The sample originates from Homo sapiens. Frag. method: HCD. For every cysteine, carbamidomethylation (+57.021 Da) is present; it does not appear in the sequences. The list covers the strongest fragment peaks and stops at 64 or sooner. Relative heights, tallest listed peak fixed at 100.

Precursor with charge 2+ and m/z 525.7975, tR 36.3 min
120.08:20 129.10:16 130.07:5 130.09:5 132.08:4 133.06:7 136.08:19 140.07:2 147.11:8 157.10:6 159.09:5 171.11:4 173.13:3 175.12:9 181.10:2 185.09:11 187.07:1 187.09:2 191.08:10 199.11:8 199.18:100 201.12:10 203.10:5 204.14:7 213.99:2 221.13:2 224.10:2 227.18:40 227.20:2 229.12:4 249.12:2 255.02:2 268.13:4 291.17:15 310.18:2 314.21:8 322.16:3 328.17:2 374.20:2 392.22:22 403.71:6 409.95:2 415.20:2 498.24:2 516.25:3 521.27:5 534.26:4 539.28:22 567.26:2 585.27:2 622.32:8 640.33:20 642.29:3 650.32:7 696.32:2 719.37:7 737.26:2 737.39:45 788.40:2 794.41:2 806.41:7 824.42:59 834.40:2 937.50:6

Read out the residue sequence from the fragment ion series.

The precursor appears at m/z 525.7975 with charge 2+; its neutral mass is 1049.580 Da.

The y ions, taken from the C-terminus, build up from water plus a proton (19.018):
y1 147.11: +128.09 = K
y2 204.14: +57.03 = G
y3 291.17: +87.03 = S
y4 392.22: +101.05 = T
y5 539.28: +147.06 = F
y6 640.33: +101.05 = T
y7 737.39: +97.06 = P
y8 824.42: +87.03 = S
y9 937.50: +113.08 = L/I
Spacing between the final y ion and MH+: 113.09 = L/I

The b ladder begins at 1.007 (a proton) and is read from the N-terminus:
b2 227.18: +226.17 = a mass that would fit L/I + L/I
b3 314.21: +87.03 = S

Peptide matched to the spectrum: LLSPTFTSGK, computed mass 1049.576 Da. These steps cannot tell L from I.

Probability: 0.99
Peaks accounted for:
  147.11 y1
  204.14 y2
  291.17 y3
  392.22 y4
  539.28 y5
  640.33 y6
  737.39 y7
  824.42 y8
  937.50 y9
  227.18 b2
  314.21 b3
  129.10 y1-H2O
  130.09 y1-NH3
  374.20 y4-H2O
  521.27 y5-H2O
  622.32 y6-H2O
  719.37 y7-H2O
  806.41 y8-H2O
  403.71 y8-H2O^2+
  199.18 a2
  157.10 SP-CO internal
  171.11 PT-CO internal
  173.13 LS-CO internal
  181.10 PT-H2O internal
  185.09 SP internal
  199.11 PT internal
  201.12 LS internal
  221.13 TF-CO internal
  249.12 TF internal
  534.26 PTFTS internal
  120.08 Imm-F